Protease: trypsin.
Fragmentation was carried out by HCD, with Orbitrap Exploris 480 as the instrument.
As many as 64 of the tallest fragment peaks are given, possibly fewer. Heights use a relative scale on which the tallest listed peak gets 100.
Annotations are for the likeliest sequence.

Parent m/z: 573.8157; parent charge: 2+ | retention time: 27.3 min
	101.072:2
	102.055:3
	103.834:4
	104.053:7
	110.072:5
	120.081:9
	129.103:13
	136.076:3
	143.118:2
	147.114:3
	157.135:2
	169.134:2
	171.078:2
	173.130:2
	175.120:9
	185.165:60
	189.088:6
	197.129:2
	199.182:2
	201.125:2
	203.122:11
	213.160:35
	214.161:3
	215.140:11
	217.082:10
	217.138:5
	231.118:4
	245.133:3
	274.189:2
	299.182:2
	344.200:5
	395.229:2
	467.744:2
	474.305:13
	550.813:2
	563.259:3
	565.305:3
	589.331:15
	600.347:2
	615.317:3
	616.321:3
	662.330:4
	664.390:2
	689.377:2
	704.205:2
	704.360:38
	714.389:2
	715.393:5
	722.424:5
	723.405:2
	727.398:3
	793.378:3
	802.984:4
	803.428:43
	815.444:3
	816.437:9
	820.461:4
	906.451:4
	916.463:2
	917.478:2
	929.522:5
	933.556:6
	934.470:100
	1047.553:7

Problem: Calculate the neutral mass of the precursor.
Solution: It is 1145.617 Da, since (m/z − 1.00728) × 2 gives that value.

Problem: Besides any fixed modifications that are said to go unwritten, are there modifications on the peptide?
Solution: No, nothing to report.

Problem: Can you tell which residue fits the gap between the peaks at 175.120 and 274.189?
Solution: The two peaks differ by 99.069; this matches valine (V), residue mass 99.068.

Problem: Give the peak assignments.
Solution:
y1 +R 175.120
y2 +V 274.189
y4 +SL 474.305
y5 +D 589.331
y6 +D 704.360
y7 +V 803.428
y8 +M 934.470
y9 +I 1047.553
b2 +VI 213.160
b3 +M 344.200
y8-H2O 916.463
a2 185.165
precursor-NH3++ 565.305
internal-SL-CO 173.130
internal-SL 201.125
internal-MV-CO 203.122
internal-IM-CO 217.138
internal-MV 231.118
internal-IM 245.133
imm M 104.053

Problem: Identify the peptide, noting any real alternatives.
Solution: VIMVDDSLVR
Match confidence: high

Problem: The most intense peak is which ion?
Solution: m/z 934.470 corresponds to y8, i.e. the last 8 residues (MVDDSLVR), charge 1+.

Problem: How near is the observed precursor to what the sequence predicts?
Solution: That is an error of +4.7 ppm, since the calculated m/z is 573.8130.

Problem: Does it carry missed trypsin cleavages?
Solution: Zero missed sites.